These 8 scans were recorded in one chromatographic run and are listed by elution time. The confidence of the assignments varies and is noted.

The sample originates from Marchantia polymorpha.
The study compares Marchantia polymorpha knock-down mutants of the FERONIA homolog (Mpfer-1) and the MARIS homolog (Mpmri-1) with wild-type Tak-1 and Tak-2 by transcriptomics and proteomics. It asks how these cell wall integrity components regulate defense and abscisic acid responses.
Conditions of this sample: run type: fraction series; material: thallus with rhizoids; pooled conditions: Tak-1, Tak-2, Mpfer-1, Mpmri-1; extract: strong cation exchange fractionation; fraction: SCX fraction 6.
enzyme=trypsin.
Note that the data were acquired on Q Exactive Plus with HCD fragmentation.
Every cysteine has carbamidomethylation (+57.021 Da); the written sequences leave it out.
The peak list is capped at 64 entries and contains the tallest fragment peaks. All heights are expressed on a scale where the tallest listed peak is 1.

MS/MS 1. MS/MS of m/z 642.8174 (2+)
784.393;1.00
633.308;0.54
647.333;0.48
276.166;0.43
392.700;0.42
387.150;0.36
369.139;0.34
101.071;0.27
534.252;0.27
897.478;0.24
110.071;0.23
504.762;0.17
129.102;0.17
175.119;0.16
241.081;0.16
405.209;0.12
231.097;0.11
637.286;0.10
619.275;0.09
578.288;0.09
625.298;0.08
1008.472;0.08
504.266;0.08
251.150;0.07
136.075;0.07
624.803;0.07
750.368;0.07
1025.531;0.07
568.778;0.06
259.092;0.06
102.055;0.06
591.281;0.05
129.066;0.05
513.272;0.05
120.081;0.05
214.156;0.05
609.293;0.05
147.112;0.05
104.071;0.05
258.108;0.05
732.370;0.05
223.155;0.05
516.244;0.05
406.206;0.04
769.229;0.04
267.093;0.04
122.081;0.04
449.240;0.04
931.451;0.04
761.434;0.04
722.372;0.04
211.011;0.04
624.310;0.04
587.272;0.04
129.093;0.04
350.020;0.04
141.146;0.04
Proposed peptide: EEQIHLEETR as its M+1 isotope (0.99)
Identified fragments: y1 at 175.119; y2 at 276.166; y3 at 405.209; y4 at 534.252; y5 at 647.333; y6 at 784.393; y6++ at 392.700; y7 at 897.478; y7++ at 449.240; y8 at 1025.531; y8++ at 513.272; b2 at 259.092; b3 at 387.150; b5 at 637.286; b6 at 750.368; b8 at 1008.472; y4-H2O at 516.244; y8-H2O++ at 504.266; y8-NH3++ at 504.762; y9-H2O++ at 568.778; b2-H2O at 241.081; b3-H2O at 369.139; b5-H2O at 619.275; b6-H2O at 732.370; a1 at 102.055; a2 at 231.097; a5 at 609.293; parent-H2O++ at 633.308; internal IH-CO at 223.155; internal IH at 251.150; internal EQ at 258.108; imm Q at 101.071; imm H at 110.071

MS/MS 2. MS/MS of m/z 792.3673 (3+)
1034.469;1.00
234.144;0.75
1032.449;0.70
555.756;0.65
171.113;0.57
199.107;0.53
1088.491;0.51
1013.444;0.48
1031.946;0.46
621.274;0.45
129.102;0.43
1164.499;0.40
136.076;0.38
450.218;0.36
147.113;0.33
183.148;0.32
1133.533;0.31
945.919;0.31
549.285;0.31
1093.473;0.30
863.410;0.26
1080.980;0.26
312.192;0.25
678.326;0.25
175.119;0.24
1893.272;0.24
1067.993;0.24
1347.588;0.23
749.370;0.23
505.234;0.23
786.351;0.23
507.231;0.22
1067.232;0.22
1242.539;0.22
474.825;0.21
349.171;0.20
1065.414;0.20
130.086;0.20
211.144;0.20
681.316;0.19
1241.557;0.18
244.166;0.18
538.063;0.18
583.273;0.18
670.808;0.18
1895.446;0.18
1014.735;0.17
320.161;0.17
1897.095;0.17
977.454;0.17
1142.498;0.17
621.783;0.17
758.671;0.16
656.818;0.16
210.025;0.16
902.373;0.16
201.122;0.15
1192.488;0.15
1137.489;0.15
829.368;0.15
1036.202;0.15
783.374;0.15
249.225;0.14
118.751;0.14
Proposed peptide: TPLGDERDEPMVGNNAEVTDSK as its M+1 isotope (0.99)
Identified fragments: y1 at 147.113; y2 at 234.144; y3 at 349.171; y4 at 450.218; y5 at 549.285; y6 at 678.326; y7 at 749.370; y8 at 863.410; y9 at 977.454; y10 at 1034.469; y11 at 1133.533; y13++ at 681.316; y17++ at 945.919; y19++ at 1031.946; y20++ at 1088.491; b2 at 199.107; b3 at 312.192; b9 at 1013.444; b9++ at 507.231; b10++ at 555.756; b11 at 1241.557; b11++ at 621.274; b12++ at 670.808; y1-H2O at 129.102; y1-NH3 at 130.086; b10-NH3 at 1093.473; a2 at 171.113; parent-NH3+++ at 786.351; internal PL-CO at 183.148; internal VT at 201.122; internal PL at 211.144; y19++ M+1 at 1032.449

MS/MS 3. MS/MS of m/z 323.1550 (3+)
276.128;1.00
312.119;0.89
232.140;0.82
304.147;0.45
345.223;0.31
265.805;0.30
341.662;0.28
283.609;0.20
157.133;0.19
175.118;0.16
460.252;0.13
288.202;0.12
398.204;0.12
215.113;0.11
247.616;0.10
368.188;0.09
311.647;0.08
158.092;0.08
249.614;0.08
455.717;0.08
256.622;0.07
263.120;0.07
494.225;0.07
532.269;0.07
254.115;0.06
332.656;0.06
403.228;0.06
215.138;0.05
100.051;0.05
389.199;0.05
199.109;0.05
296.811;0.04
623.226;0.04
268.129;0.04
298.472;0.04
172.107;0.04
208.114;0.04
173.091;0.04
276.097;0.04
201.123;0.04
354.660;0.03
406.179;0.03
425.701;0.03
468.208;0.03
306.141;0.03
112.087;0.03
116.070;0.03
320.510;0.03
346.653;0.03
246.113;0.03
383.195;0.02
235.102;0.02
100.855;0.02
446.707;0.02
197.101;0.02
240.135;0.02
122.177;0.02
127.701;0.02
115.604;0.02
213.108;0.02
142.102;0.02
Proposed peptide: GDLAIDIGR with a calcium ion in place of two protons (+37.947 Da) (unlocalised) (0.90)
Identified fragments: y1 at 175.118; y2 at 232.140; y3 at 345.223; y5++ at 306.141; y6++ at 341.662; y7++ at 398.204; y7+++ at 265.805; y8++ at 455.717; y8+++ at 304.147; b6 at 623.226; y1-NH3 at 158.092; y2-NH3 at 215.113; y6-H2O++ at 332.656; y7-H2O++ at 389.199; b3-H2O at 268.129; imm R-NH3 at 112.087

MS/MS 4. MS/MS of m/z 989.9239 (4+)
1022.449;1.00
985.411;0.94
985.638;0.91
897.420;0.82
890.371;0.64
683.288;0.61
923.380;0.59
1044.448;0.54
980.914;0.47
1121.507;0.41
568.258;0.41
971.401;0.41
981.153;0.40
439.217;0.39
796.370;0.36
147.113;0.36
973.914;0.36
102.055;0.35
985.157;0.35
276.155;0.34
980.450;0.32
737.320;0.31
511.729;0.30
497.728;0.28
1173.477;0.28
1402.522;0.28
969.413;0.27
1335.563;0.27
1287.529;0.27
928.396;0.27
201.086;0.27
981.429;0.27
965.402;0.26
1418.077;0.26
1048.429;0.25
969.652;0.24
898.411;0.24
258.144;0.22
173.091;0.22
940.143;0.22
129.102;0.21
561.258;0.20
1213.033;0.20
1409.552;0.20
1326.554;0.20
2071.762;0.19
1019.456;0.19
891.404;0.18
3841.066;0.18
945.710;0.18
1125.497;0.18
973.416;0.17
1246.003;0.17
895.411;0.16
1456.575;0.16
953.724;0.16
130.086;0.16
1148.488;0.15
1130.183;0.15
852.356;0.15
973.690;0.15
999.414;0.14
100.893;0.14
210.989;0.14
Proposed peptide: AEGENHVDAVVTEDGEKKEEEEEDNEM[Oxidation]TLDEYEK as its M+1 isotope (0.98)
Identified fragments: y1 at 147.113; y2 at 276.155; y3 at 439.217; y4 at 568.258; y5 at 683.288; y6 at 796.370; y7 at 897.420; y8 at 1044.448; y9 at 1173.477; y10 at 1287.529; y23++ at 1418.077; y23+++ at 945.710; b2 at 201.086; b7 at 737.320; b8 at 852.356; b9 at 923.380; b10 at 1022.449; b10++ at 511.729; b11 at 1121.507; b11++ at 561.258; b19++ at 1019.456; b22++ at 1213.033; b24+++ at 890.371; b25+++ at 928.396; b26+++ at 971.401; y1-H2O at 129.102; y1-NH3 at 130.086; y2-H2O at 258.144; y8-CH4SO at 980.450; y23-NH3++ at 1409.552; b24-NH3++ at 1326.554; a2 at 173.091; parent-H2O++++ at 985.157; parent-NH3++++ at 985.411; imm E at 102.055

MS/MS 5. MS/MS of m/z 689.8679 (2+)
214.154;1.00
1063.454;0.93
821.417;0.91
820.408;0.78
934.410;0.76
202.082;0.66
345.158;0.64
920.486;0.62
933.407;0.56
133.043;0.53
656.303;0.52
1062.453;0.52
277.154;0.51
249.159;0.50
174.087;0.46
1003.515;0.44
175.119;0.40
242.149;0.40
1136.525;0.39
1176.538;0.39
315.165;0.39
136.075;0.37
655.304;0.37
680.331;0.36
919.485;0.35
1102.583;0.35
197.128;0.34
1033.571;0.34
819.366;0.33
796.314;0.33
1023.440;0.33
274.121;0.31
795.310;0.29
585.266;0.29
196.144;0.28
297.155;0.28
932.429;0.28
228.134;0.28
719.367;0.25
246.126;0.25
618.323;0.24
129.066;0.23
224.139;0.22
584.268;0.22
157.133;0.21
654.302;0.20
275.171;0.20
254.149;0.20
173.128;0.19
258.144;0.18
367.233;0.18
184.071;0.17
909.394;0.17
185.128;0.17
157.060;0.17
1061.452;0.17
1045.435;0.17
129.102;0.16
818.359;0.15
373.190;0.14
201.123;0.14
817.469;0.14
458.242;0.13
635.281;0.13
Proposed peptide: ALCLVTTGASVER as its M+2 isotope (0.90)
Identified fragments: y1 at 175.119; y6 at 618.323; y7 at 719.367; y8 at 820.408; y9 at 919.485; b2 at 185.128; b3 at 345.158; b4 at 458.242; a2 at 157.133; imm C(cam) at 133.043; y8 M+1 at 821.417; y9 M+1 at 920.486

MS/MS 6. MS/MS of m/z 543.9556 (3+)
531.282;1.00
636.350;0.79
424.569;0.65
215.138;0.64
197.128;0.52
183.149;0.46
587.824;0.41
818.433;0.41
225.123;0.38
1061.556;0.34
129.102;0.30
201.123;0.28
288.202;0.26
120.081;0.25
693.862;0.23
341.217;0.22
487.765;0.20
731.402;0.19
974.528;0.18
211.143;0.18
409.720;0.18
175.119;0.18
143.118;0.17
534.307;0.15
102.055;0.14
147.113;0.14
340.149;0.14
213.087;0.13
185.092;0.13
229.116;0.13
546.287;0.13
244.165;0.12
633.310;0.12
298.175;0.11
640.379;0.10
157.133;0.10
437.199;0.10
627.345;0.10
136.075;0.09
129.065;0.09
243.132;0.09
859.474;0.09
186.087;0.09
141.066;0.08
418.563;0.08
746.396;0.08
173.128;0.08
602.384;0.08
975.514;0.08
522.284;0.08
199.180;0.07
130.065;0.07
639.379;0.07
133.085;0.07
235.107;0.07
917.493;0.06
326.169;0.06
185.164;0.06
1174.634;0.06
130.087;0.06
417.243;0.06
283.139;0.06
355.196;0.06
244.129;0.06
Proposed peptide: ELDPLSGVSGKEELR as its M+1 isotope (0.99)
Identified fragments: y1 at 175.119; y2 at 288.202; y3 at 417.243; y4 at 546.287; y6 at 731.402; y7 at 818.433; y7++ at 409.720; y9 at 974.528; y9++ at 487.765; y10 at 1061.556; y10++ at 531.282; y11 at 1174.634; y11++ at 587.824; y12++ at 636.350; y12+++ at 424.569; y13++ at 693.862; b2 at 243.132; y12-H2O++ at 627.345; b2-H2O at 225.123; b3-H2O at 340.149; b4-H2O at 437.199; a1 at 102.055; a2 at 215.138; internal LS-CO at 173.128; internal PL-CO at 183.149; internal DP-CO at 185.092; internal LS at 201.123; internal PL at 211.143; internal DP at 213.087; internal LD at 229.116; internal SGV at 244.129; internal PLS at 298.175; internal LDP at 326.169; internal PLSG at 355.196

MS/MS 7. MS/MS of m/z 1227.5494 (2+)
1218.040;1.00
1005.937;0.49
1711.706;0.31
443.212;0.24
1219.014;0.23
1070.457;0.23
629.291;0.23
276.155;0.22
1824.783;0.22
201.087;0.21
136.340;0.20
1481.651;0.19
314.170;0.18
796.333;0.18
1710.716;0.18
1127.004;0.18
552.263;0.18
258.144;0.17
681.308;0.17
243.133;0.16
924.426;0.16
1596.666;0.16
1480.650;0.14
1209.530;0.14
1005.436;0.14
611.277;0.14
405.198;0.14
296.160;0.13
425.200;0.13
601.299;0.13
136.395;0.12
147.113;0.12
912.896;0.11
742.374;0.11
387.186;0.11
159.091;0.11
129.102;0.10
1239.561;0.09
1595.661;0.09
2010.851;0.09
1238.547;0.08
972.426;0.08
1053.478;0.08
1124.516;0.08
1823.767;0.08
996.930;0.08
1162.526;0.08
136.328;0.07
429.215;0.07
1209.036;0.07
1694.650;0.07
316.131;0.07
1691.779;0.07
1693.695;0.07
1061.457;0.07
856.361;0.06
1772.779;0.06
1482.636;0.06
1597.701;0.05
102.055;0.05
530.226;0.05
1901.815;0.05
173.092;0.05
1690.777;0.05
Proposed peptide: EALEWLDDN[Deamidated]QNAEKDEFEEK as its M+1 isotope (0.50) / EALEWLDDNQ[Deamidated]NAEKDEFEEK as its M+1 isotope (0.25) / EALEWLDDNQNAEKDEFEEK as its M+2 isotope (0.05)
A deamidated peptide is hard to tell from a heavier isotope of the unmodified one.
Identified fragments (best match): y1 at 147.113; y2 at 276.155; y3 at 405.198; y4 at 552.263; y5 at 681.308; y6 at 796.333; y7 at 924.426; y8 at 1053.478; y9 at 1124.516; y10 at 1238.547; y12 at 1481.651; y13 at 1596.666; y14 at 1711.706; y14++ at 856.361; y15 at 1824.783; y15++ at 912.896; y16 at 2010.851; y16++ at 1005.937; y17++ at 1070.457; y18++ at 1127.004; y19++ at 1162.526; b2 at 201.087; b3 at 314.170; b4 at 443.212; b5 at 629.291; b6 at 742.374; b8 at 972.426; b15 at 1772.779; b16 at 1901.815; y1-H2O at 129.102; y2-H2O at 258.144; y3-H2O at 387.186; y14-H2O at 1693.695; y14-NH3 at 1694.650; y16-H2O++ at 996.930; y17-H2O++ at 1061.457; b3-H2O at 296.160; b4-H2O at 425.200; b5-H2O at 611.277; a1 at 102.055; a2 at 173.092; a5 at 601.299; parent-H2O++ at 1218.040; internal LE at 243.133; internal EW at 316.131; internal LEW at 429.215; internal WLDD at 530.226; imm W at 159.091; y10 M+1 at 1239.561

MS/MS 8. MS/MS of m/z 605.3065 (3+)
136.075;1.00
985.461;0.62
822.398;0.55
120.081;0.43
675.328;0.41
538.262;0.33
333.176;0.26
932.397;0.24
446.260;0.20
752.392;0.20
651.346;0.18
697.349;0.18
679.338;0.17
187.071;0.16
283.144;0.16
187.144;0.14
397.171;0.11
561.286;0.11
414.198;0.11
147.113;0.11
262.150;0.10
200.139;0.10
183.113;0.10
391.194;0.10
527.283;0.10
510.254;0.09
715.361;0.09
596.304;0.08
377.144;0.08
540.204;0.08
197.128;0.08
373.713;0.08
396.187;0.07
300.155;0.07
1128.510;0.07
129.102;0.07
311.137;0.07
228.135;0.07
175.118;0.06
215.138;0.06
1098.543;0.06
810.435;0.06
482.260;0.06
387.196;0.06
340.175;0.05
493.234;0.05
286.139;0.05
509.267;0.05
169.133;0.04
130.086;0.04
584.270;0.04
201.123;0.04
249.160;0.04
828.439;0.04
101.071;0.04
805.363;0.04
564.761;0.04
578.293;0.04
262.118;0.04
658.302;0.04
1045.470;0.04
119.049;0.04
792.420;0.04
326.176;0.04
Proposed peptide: QVGEISTIYFNDIGEK as its M+1 isotope (0.99)
Identified fragments: y1 at 147.113; y3 at 333.176; y4 at 446.260; y5 at 561.286; y6 at 675.328; y7 at 822.398; y8 at 985.461; y8++ at 493.234; y9 at 1098.543; b2 at 228.135; b4 at 414.198; b5 at 527.283; b7 at 715.361; b8 at 828.439; y1-H2O at 129.102; y1-NH3 at 130.086; y6-NH3 at 658.302; b4-H2O at 396.187; b4-NH3 at 397.171; b5-H2O at 509.267; b5-NH3 at 510.254; b6-H2O at 596.304; b7-H2O at 697.349; b8-H2O at 810.435; a1 at 101.071; a2 at 200.139; internal IS-H2O at 183.113; internal GE at 187.071; internal TI-CO at 187.144; internal TI-H2O at 197.128; internal IS at 201.123; internal TI at 215.138; internal FN at 262.118; internal YF-CO at 283.144; internal VGE at 286.139; internal GEI at 300.155; internal YF at 311.137; internal FND at 377.144; internal IYFN at 538.262; internal YFND at 540.204; imm F at 120.081; imm Y at 136.075